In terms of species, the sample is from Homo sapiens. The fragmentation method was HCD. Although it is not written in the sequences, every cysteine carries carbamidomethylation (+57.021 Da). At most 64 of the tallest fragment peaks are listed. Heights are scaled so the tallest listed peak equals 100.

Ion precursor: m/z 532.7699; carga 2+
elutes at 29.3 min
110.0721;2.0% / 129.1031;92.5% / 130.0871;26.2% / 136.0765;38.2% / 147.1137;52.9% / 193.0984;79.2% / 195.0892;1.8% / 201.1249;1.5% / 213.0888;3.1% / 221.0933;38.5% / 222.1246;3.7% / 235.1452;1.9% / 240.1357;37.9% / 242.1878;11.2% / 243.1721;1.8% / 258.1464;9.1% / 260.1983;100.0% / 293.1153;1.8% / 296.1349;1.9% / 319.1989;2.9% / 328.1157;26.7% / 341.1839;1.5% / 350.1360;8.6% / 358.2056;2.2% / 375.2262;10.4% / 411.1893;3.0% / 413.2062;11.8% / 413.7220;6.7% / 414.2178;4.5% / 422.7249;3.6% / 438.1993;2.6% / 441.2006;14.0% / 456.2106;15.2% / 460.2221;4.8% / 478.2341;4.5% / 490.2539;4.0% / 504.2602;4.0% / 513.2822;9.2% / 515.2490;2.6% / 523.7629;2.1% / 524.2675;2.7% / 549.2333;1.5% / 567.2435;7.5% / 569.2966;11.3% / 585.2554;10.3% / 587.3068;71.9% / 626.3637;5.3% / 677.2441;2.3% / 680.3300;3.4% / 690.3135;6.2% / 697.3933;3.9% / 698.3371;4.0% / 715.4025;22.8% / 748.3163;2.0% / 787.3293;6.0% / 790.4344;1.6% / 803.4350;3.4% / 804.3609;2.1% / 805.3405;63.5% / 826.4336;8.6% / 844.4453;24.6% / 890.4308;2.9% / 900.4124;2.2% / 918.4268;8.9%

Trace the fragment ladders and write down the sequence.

The neutral mass of the precursor (m/z 532.7699, 2+) is 1063.525 Da.

y ladder as read from the C-terminus, with water plus a proton (19.018) as the base:
y1 147.1137: +128.0959 = K
y2 260.1983: +113.0846 = L/I
y3 375.2262: +115.0279 = D
y4 490.2539: +115.0277 = D
y5 587.3068: +97.0529 = P
y6 715.4025: +128.0957 = K
y7 844.4453: +129.0428 = E
Remaining mass between the last y ion and MH+: 220.09 = perhaps G + Y (order unknown)

Reading from the N-terminal end, the b series starts at a proton (1.007):
b2 221.0933: +220.0860 = perhaps G + Y (order unknown)
b3 350.1360: +129.0427 = E
b4 478.2341: +128.0981 = K
b6 690.3135: +212.0794 = perhaps D + P (order unknown)
b7 805.3405: +115.0270 = D
b8 918.4268: +113.0863 = L/I
From the last b ion to the whole peptide (MH+ - H2O): 128.10 = K

Combined: {220.0860}EKPDDLK. These steps give only the mass of each gap. L stands for leucine or isoleucine, which have the same mass.

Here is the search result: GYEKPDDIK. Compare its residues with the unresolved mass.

220.0860 = GY (calculated 220.085)
Whole peptide: calculated 1063.519 Da, measured 1063.525.

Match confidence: 0.99
Fragment assignments:
  129.1031 y1-H2O
  130.0871 y1-NH3
  136.0765 imm Y
  147.1137 y1
  193.0984 a2
  213.0888 internal PD
  221.0933 b2
  240.1357 internal EK-H2O
  242.1878 y2-H2O
  243.1721 y2-NH3
  258.1464 internal EK
  260.1983 y2
  293.1153 internal YE
  328.1157 internal PDD
  341.1839 internal KPD
  350.1360 b3
  358.2056 y6(2+)
  375.2262 y3
  413.7220 y7-H2O(2+)
  414.2178 y7-NH3(2+)
  422.7249 y7(2+)
  441.2006 internal PDDI
  456.2106 internal KPDD
  460.2221 b4-H2O
  478.2341 b4
  490.2539 y4
  504.2602 y8(2+)
  523.7629 parent-H2O(2+)
  524.2675 parent-H2O(2+) iso1
  569.2966 y5-H2O
  587.3068 y5
  690.3135 b6
  697.3933 y6-H2O
  715.4025 y6
  787.3293 b7-H2O
  805.3405 b7
  826.4336 y7-H2O
  844.4453 y7
  890.4308 a8
  900.4124 b8-H2O
  918.4268 b8